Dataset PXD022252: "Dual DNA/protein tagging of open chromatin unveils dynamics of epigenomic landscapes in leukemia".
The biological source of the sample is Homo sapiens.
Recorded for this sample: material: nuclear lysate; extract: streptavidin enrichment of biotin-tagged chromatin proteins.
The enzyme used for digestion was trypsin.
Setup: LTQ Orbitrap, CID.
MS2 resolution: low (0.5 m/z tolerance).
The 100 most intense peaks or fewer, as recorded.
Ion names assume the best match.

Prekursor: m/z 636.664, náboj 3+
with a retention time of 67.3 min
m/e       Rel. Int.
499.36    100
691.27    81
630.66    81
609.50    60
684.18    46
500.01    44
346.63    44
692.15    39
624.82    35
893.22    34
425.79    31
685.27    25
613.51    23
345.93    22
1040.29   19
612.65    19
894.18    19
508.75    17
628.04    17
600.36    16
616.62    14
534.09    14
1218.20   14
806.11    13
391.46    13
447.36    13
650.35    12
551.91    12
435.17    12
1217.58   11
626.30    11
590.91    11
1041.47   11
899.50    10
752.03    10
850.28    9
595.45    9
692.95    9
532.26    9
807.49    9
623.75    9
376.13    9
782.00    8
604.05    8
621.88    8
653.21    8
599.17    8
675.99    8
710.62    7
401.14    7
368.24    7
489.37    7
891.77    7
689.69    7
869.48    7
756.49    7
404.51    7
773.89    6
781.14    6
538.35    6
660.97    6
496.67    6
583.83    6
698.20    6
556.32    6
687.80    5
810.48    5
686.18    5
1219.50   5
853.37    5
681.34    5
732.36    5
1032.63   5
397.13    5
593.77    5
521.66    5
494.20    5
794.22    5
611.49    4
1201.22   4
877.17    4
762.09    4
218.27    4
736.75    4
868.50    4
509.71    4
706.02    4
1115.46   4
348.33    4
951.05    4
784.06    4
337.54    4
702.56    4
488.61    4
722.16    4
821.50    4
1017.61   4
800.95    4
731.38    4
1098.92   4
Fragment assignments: 345.93 (y4); 691.27 (y7 +PFT); 806.11 (y8 +D); 893.22 (y9 +S); 1040.29 (y10 +F); 612.65 (y12++ +PS); 698.20 (y14++ +GN); 684.18 (b5); 868.50 (b7 +PS); 508.75 (b8++ +F); 551.91 (b9++ +S); 1217.58 (b10 +D); 609.50 (b10++); 782.00 (b13++ +PFT); 850.28 (b7-H2O); 499.36 (b8-H2O++); 600.36 (b10-H2O++); 447.36 (y9++ or y5); 630.66 (p-H2O+++); 685.27 (b5 iso1); 692.15 (y7 iso1); 894.18 (y9 iso1); 1041.47 (y10 iso1)
ID: (+229.16)-LGLGNPSFSDPFTGGGR, 0.99
Modifications: a TMT 6/10/11-plex tag on the N-terminus
Calculated mass: 1906.9740 Da
Intensity explained: 50%
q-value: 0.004
Protein match: Phospholipase A-2-activating protein (PLAA, Q9Y263)
Species: Homo sapiens
Measured neutral mass: 1906.970 Da
Peptide ends: one end was not made by the enzyme